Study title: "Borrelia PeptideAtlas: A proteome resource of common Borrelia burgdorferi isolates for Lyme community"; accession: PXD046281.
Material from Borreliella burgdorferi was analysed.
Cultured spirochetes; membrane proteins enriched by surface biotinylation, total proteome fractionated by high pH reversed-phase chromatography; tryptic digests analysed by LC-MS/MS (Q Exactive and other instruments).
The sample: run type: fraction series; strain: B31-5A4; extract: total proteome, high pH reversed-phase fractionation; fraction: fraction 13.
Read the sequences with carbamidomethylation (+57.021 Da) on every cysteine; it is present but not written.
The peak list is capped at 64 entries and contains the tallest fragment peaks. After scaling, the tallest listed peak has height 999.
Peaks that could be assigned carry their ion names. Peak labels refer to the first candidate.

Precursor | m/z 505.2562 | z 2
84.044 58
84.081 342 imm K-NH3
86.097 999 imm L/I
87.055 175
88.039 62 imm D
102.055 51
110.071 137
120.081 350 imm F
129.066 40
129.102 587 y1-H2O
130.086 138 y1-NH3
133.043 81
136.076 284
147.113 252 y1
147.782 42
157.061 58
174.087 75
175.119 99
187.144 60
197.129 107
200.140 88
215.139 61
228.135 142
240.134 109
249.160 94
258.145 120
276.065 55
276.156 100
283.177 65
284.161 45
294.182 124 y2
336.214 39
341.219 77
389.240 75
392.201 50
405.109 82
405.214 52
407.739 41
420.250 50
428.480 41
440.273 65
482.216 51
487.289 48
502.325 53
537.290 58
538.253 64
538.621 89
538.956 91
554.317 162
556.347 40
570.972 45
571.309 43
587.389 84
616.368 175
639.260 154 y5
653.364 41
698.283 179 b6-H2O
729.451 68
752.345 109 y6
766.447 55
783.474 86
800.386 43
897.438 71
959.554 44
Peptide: TRLDN(deam)N(deam)FK (confidence 65%); or TRLDNN(deam)FK as its M+1 isotope (confidence 15%); or TRLDN(deam)NFK as its M+1 isotope (confidence 15%)
Either deamidation, or the instrument picked a heavier isotope.
Measured neutral mass: 1008.498 Da